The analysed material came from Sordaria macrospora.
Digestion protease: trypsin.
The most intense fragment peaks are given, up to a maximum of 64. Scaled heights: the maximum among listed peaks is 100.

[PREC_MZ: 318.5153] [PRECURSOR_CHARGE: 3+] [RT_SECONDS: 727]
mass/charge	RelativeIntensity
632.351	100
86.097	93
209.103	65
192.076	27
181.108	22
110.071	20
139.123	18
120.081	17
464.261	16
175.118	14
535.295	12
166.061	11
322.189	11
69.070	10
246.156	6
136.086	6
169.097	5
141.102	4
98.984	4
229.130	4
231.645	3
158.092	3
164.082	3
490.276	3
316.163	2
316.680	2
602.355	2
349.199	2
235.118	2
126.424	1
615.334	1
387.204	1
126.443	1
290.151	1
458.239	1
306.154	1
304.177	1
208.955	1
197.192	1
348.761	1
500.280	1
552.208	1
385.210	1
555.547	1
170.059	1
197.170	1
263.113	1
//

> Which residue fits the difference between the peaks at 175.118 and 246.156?
That is a gap of 71.038, so it matches alanine (A) (residue mass 71.037).

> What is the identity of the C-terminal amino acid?
Arginine, i.e. R.

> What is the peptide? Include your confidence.
IAHPAFAAR
Reliability: confident

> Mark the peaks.
632.351 (y6), 86.097 (imm(L/I)), 209.103 (internal AH), 181.108 (internal AH-28), 110.071 (imm(H)), 120.081 (imm(F)), 464.261 (y4), 175.118 (y1), 535.295 (y5), 322.189 (b3), 246.156 (y2), 169.097 (internal PA), 141.102 (internal PA-28), 229.130 (y2-17), 158.092 (y1-17), 490.276 (b5), 316.163 (internal PAF), 316.680 (y6^2+), 235.118 (internal HP), 387.204 (internal PAFA), 290.151 (internal AFA), 458.239 (internal PAFAA), 306.154 (internal AHP), 304.177 (b3-18), 385.210 (y7^2+)